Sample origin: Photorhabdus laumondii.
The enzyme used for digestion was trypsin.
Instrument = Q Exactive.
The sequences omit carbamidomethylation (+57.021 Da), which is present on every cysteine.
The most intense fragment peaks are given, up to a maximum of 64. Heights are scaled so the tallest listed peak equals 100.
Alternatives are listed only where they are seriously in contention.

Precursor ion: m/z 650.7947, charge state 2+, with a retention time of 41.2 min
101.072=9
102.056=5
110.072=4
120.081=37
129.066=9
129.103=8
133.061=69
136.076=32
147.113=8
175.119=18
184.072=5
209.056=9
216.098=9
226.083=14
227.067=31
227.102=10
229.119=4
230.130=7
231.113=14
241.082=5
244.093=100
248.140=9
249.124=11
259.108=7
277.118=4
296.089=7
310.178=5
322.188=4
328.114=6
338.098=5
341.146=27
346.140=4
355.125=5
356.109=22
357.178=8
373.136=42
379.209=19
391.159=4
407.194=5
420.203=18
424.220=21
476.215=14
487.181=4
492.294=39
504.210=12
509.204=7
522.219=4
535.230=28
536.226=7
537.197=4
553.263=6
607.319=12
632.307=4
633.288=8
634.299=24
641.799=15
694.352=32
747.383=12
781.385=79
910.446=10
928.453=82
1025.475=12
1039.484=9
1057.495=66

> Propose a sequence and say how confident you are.
DQEFSSDLGFR
Chance of being right: 99%

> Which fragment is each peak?
175.12  y1
322.19  y2
379.21  y3
492.29  y4
607.32  y5
694.35  y6
781.39  y7
928.45  y8
1057.50  y9
244.09  b2
373.14  b3
910.45  y8-18
1039.48  y9-18
226.08  b2-18
227.07  b2-17
355.13  b3-18
356.11  b3-17
216.10  a2
229.12  internal DL
249.12  internal EF-28
259.11  internal EF-18
277.12  internal EF
101.07  immonium Q
102.06  immonium E
120.08  immonium F

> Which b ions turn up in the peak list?
b2 and b3.

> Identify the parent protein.
Aminopeptidase N (pepN, A0A6L9JHA6), residues 327 to 337.